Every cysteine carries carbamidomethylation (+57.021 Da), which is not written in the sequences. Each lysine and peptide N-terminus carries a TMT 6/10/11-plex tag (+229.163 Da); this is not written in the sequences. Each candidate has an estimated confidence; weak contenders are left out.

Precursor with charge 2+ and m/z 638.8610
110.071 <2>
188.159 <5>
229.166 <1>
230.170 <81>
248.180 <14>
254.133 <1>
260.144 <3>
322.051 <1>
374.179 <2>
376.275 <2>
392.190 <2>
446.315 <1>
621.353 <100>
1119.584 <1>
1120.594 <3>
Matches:
1. DVADAAEK: 60%
2. something else: 40%
Measured neutral mass: 1275.707 Da
Annotated peaks: 376.275 [y1+] | 230.170 [whole tag]

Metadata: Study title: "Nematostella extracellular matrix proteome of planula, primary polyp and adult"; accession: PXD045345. The specimen is from Nematostella vectensis. Experimental condition: material: decellularized mesoglea (extracellular matrix). Proteolytic enzyme: trypsin. Recorded on Q Exactive.